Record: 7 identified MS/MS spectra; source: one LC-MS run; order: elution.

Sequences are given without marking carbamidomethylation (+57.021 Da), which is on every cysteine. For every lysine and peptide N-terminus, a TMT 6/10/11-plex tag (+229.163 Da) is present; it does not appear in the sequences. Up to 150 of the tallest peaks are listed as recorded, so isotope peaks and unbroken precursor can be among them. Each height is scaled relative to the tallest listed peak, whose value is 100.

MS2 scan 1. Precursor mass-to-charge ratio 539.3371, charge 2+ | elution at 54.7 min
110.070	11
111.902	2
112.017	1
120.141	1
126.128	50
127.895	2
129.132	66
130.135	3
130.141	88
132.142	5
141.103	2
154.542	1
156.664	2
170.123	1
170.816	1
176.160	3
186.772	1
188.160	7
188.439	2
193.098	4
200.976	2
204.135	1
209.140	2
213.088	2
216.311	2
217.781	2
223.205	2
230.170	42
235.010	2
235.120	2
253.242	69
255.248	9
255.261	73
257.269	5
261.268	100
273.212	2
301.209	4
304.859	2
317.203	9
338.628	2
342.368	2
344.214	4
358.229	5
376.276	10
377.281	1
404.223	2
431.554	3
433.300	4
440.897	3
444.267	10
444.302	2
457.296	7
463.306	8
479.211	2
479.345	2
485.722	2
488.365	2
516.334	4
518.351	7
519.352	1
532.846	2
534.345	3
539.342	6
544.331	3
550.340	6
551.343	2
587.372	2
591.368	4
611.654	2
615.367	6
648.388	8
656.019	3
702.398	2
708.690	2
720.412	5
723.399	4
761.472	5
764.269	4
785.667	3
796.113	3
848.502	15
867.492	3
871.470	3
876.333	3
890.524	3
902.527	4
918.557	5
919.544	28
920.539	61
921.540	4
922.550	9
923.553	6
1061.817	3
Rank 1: SLGGASK
Confidence: 0.90
Also possible: none found
Monoisotopic mass: 1076.6596 Da | Precursor error: +0.1 ppm | Bond coverage: 6 of 6 | Protein: Syntaxin 17 (MGAL_10B011041, A0A8B6DHQ2) | Protein positions: 266-272
Matched peaks: 126.13 = tag reporter; 129.13 = tag reporter; 130.14 = tag reporter; 130.14 = tag reporter; 230.17 = cleaved tag; 317.20 = b1; 376.28 = y1; 377.28 = y1 M+1; 463.31 = y2; 516.33 = y3-H2O; 534.35 = y3; 544.33 = b4; 587.37 = a5; 591.37 = y4; 615.37 = b5; 648.39 = y5; 702.40 = b6; 761.47 = y6

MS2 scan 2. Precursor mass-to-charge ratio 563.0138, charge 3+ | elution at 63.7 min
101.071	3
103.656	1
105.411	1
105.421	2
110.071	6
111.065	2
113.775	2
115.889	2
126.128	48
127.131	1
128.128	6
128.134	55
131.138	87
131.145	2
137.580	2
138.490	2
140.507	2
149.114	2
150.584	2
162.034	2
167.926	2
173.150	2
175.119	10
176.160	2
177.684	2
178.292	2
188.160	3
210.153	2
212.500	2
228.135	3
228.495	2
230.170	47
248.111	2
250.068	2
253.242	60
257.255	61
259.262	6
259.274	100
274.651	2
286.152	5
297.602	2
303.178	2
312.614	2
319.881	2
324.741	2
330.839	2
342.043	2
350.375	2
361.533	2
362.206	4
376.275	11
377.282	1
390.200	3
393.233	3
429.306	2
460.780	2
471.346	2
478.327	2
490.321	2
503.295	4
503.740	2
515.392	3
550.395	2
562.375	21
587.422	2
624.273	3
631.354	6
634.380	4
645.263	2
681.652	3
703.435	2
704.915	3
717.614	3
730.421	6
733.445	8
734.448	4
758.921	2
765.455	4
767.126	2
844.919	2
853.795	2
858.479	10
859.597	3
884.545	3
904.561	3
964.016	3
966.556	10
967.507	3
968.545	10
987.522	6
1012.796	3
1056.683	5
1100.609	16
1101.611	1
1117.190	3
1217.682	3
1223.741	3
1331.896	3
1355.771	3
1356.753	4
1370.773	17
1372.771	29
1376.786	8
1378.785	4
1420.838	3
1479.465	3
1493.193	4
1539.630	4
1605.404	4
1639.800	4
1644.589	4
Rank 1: KLEQVQTVQR
Confidence: 0.90
Also possible: none found
Monoisotopic mass: 1686.0194 Da | Precursor error: +0.1 ppm | Bond coverage: 8 of 9 | Protein: Death domain-containing protein (MGAL_10B043264, A0A8B6DSC9) | Protein positions: 109-118
Matched peaks: 101.07 = Imm-Q; 126.13 = tag reporter; 127.13 = tag reporter; 128.13 = tag reporter; 128.13 = tag reporter; 131.14 = tag reporter; 131.15 = tag reporter; 175.12 = y1; 230.17 = cleaved tag; 286.15 = y2-NH3; 303.18 = y2; 503.30 = y4; 587.42 = b1; 631.35 = y5; 730.42 = y6; 858.48 = y7; 987.52 = y8; 1056.68 = b5; 1100.61 = y9; 1101.61 = y9 M+1

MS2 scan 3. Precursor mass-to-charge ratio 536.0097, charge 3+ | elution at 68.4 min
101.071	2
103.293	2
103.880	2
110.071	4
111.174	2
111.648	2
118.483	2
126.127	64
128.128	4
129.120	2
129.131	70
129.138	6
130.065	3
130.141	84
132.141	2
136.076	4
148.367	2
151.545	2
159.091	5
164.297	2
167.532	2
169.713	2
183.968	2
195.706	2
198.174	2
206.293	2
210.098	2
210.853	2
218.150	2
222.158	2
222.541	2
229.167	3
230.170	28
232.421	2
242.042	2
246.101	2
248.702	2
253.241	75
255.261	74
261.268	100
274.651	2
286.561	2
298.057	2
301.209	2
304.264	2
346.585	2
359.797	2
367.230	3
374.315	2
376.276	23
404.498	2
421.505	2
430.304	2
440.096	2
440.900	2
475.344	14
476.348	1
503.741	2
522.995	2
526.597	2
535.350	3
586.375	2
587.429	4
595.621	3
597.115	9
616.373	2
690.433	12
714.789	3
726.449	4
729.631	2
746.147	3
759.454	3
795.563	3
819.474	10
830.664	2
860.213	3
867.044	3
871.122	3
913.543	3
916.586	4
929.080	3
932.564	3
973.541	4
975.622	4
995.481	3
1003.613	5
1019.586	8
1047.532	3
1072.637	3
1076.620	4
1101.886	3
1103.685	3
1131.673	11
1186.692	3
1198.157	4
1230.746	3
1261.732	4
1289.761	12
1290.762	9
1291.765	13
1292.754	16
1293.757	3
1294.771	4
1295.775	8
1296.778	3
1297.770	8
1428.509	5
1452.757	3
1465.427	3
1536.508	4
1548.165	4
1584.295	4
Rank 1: KSLESQVK
Confidence: 0.99
Also possible: none found
Monoisotopic mass: 1605.0070 Da | Precursor error: +0.2 ppm | Bond coverage: 7 of 7
Matched peaks: 101.07 = Imm-Q; 126.13 = tag reporter; 128.13 = tag reporter; 129.13 = tag reporter; 129.14 = tag reporter; 130.14 = tag reporter; 230.17 = cleaved tag; 376.28 = y1; 475.34 = y2; 476.35 = y2 M+1; 586.38 = y3-NH3; 587.43 = b1; 690.43 = y4; 819.47 = y5; 916.59 = b4; 932.56 = y6; 975.62 = a5; 1003.61 = b5; 1019.59 = y7; 1103.69 = a6; 1131.67 = b6; 1230.75 = b7

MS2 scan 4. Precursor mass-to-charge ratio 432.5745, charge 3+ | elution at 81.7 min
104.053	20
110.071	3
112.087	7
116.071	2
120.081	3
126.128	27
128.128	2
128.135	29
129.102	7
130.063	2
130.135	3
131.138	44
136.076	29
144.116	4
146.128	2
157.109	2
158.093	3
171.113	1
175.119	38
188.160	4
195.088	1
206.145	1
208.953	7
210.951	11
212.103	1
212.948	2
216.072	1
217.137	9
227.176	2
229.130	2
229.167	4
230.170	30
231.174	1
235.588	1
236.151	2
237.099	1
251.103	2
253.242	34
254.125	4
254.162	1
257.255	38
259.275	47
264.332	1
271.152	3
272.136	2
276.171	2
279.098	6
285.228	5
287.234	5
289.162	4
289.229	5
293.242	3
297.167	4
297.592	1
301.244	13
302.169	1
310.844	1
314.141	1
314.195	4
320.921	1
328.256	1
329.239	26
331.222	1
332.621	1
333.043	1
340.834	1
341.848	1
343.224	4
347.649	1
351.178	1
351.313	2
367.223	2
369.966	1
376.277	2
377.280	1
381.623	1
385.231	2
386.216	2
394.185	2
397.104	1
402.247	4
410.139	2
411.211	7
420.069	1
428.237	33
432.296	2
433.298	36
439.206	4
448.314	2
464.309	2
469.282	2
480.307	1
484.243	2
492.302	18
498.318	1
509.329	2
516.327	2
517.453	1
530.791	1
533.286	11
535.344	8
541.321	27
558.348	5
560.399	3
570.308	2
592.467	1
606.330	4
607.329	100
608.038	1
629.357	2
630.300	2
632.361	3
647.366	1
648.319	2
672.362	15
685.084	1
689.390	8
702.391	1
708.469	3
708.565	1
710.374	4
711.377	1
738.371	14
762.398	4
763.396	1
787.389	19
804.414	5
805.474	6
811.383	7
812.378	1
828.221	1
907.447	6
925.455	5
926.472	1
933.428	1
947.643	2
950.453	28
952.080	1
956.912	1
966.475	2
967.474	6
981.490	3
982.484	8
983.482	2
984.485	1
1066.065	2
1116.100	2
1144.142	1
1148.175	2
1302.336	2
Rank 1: VYDMINRR
Confidence: 0.99
Also possible: none found
Monoisotopic mass: 1294.7019 Da | Precursor error: -0.2 ppm | Bond coverage: 6 of 7 | Protein: RNA helicase (MGAL_10B032389, A0A8B6F7Z1) | Protein positions: 315-322
Matched peaks: 104.05 = Imm-M; 112.09 = Imm-R-NH3; 126.13 = tag reporter; 128.13 = tag reporter; 128.14 = tag reporter; 130.14 = tag reporter; 131.14 = tag reporter; 136.08 = Imm-Y; 157.11 = y1-H2O; 158.09 = y1-NH3; 175.12 = y1; 230.17 = cleaved tag; 231.17 = cleaved tag M+1; 251.10 = int(YD-CO); 271.15 = int(NR); 279.10 = int(YD); 301.24 = a1; 314.20 = y2-NH3; 329.24 = b1; 331.22 = y2; 410.14 = int(YDM); 428.24 = y3-NH3; 464.31 = a2; 484.24 = y7^2; 492.30 = b2; 541.32 = y4-NH3; 558.35 = y4; 607.33 = b3; 672.36 = y5-NH3; 689.39 = y5; 710.37 = a4; 711.38 = a4 M+1; 738.37 = b4; 787.39 = y6-NH3; 804.41 = y6; 950.45 = y7-NH3; 967.47 = y7

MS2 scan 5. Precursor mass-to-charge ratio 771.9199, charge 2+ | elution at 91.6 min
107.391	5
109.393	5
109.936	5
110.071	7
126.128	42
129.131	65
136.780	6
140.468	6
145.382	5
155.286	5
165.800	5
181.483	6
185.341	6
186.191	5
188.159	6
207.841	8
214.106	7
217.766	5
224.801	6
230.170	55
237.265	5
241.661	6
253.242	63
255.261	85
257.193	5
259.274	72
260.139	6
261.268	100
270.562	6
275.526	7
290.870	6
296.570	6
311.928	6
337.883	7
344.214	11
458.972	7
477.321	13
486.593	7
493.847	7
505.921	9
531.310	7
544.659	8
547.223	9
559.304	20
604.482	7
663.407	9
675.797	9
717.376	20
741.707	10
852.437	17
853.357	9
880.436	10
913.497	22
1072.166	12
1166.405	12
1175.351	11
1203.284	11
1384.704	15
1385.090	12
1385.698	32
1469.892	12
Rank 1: NSQASYWTK
Confidence: 0.90
Also possible: none found
Monoisotopic mass: 1541.8244 Da | Precursor error: +0.6 ppm | Bond coverage: 6 of 8 | Protein: NADP-dependent oxidoreductase domain-containing protein (MGAL_10B063621, A0A8B6GN13) | Protein positions: 258-266
Matched peaks: 126.13 = tag reporter; 129.13 = tag reporter; 230.17 = cleaved tag; 344.21 = b1; 477.32 = y2; 531.31 = a3; 559.30 = b3; 663.41 = y3; 717.38 = b5; 852.44 = a6; 880.44 = b6; 913.50 = y5

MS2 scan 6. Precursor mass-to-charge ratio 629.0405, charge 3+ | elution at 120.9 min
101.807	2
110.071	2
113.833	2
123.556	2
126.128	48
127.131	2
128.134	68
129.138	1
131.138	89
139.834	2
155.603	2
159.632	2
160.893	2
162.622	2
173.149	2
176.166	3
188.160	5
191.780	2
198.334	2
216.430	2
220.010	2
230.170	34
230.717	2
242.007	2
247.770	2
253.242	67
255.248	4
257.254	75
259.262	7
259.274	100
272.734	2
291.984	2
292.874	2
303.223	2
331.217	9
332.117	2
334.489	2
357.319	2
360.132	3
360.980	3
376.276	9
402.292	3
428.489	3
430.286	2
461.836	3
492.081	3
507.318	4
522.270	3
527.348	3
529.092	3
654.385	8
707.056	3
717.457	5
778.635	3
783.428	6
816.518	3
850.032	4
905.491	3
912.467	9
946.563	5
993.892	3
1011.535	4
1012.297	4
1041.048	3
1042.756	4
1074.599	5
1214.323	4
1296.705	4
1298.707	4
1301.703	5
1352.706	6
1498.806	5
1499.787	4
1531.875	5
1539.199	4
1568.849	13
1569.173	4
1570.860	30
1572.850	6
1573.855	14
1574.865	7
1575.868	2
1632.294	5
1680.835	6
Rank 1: TVSKVEEFMK
Confidence: 0.90
Also possible: none found
Monoisotopic mass: 1884.0999 Da | Precursor error: -0.1 ppm | Bond coverage: 8 of 9 | Protein: 6-phosphogluconate dehydrogenase, decarboxylating (MGAL_10B021916, A0A8B6H4C2) | Protein positions: 86-95
Matched peaks: 126.13 = tag reporter; 127.13 = tag reporter; 128.13 = tag reporter; 129.14 = tag reporter; 131.14 = tag reporter; 230.17 = cleaved tag; 303.22 = a1; 331.22 = b1; 376.28 = y1; 402.29 = a2; 430.29 = b2; 507.32 = y2; 654.39 = y3; 783.43 = y4; 912.47 = y5; 1011.54 = y6

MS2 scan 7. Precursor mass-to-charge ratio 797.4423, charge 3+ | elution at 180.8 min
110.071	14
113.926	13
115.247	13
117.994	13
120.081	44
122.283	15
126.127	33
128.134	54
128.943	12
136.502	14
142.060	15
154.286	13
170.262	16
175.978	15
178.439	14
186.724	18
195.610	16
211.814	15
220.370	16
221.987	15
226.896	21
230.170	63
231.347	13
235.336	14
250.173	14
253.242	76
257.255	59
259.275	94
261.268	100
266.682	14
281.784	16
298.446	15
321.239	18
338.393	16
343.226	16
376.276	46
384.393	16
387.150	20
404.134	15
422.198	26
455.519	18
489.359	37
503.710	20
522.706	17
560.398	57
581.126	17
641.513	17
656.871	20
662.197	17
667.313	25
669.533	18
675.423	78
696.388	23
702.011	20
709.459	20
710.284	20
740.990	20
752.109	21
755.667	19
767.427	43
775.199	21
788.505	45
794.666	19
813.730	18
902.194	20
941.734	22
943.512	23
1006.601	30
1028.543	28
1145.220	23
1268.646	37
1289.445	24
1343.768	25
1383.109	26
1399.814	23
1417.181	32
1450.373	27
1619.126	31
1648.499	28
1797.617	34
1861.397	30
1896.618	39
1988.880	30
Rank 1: LEHSAGFGLEFNALDALK
Confidence: 0.90
Also possible: none found
Monoisotopic mass: 2389.3047 Da | Precursor error: +0.1 ppm | Bond coverage: 8 of 17 | Protein: TIP41-like protein (MGAL_10B000454, A0A8B6DPH9) | Protein positions: 70-87
Matched peaks: 110.07 = Imm-H; 120.08 = Imm-F; 126.13 = tag reporter; 128.13 = tag reporter; 230.17 = cleaved tag; 376.28 = y1; 489.36 = y2; 560.40 = y3; 675.42 = y4; 696.39 = b4; 767.43 = b5; 788.51 = y5; 1028.54 = b8

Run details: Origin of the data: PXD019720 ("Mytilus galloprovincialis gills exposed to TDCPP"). The sample derives from Mytilus galloprovincialis. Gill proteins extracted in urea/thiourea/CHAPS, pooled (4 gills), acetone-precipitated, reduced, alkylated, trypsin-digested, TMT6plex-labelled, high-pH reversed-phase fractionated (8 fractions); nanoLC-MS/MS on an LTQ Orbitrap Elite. The sample: run type: fraction series; material: gills; mixed conditions: control, solvent control (acetone) and TDCPP 10 µg/L at 7 and 28 days; extract: high pH reversed-phase peptide fraction; fraction: fraction 6. The protease here was trypsin. The instrument in this experiment was LTQ Orbitrap Elite.